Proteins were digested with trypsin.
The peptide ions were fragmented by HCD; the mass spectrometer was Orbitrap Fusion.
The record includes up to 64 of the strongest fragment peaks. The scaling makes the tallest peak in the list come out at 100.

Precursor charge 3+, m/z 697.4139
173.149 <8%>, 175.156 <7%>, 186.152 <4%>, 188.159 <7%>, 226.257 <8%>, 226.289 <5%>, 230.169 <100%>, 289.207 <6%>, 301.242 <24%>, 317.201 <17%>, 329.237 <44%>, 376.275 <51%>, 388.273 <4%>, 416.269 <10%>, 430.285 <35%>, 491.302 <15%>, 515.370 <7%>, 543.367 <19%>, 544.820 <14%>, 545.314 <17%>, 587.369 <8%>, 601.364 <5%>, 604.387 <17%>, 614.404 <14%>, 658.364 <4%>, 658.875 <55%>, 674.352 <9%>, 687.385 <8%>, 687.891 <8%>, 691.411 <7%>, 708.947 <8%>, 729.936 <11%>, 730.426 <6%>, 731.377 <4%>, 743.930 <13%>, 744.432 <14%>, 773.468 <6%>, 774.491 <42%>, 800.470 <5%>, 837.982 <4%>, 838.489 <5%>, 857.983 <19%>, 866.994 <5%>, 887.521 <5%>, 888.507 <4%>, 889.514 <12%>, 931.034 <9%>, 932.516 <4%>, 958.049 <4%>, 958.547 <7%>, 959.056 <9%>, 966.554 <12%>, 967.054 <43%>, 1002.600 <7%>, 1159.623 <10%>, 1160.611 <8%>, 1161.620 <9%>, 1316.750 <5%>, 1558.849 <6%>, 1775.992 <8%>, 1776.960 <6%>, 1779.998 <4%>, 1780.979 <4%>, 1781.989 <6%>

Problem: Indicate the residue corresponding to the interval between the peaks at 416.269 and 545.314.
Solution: With a residue mass of 129.043, glutamate (E) matches the gap of 129.045.

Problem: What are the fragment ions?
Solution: {"whole tag": 230.169, "b8++": 658.875, "y1": 376.275, "y5": 774.491, "b12++": 857.983, "y3": 604.387, "b1": 317.201, "b3": 545.314, "y2": 491.302, "b6++": 544.820, "b10++ iso1": 744.432, "b10++": 743.930, "y6": 889.514, "b2": 416.269, "b4": 674.352, "b9++ iso1": 687.891, "b9++": 687.385, "y9++": 708.947, "y7": 1002.600, "precursor-H2O+++": 691.411, "y10++": 773.468, "a1": 289.207, "y12++": 887.521, "b8": 1316.750, "b7++": 601.364, "b11++": 800.470, "y11++ iso1": 838.489, "b5": 731.377, "a2": 388.273, "y11++": 837.982}

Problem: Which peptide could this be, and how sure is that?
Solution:
#1 [+229.1629]-SVEEGK[+229.1629]IDGIIDK[+229.1629], probability 99%

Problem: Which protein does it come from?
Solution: Synapse-associated protein 1 (SYAP1, Q96A49), residues 86 to 98.

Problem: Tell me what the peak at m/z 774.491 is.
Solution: m/z 774.491 = y5; the last 5 residues (GIIDK), charge 1+.

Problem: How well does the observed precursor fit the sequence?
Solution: The computed m/z is 697.4153; the error is therefore -1.9 ppm.

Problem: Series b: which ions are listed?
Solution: b1, b2, b3, b4, b5, b6, b7, b8, b9, b10, b11 and b12.